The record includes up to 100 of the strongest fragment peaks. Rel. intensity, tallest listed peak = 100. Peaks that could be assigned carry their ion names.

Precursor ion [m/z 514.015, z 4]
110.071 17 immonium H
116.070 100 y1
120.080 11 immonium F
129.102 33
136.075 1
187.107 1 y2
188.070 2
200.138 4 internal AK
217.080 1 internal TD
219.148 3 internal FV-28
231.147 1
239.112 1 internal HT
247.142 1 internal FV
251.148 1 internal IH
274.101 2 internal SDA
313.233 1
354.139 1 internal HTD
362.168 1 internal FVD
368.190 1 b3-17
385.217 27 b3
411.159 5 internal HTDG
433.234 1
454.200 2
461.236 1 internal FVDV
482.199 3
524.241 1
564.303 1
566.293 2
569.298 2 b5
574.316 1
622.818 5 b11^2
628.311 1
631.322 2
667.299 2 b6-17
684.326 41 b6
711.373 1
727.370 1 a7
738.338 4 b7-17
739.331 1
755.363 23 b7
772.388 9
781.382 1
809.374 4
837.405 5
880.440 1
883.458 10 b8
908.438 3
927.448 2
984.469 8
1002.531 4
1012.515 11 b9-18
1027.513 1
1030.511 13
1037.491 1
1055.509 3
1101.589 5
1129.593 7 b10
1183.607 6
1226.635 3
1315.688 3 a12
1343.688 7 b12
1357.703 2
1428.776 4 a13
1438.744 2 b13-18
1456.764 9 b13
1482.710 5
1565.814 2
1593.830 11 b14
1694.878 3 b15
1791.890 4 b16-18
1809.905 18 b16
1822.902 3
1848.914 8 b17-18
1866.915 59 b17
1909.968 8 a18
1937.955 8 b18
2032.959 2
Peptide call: RLDPSDAKFVDVIHTDGAP (99%)
Modified residues: none; Chemical formula: C90H141N25O30; Explained intensity: 75%; Taxon: Homo sapiens; Residues whose order the peaks leave open: R1-D3, P4-S5, F9-V10

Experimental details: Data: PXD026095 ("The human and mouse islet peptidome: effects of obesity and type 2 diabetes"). Species in the dataset: Homo sapiens and Mus musculus. The experiment did not involve protease digestion of the sample. The data come from Q Exactive.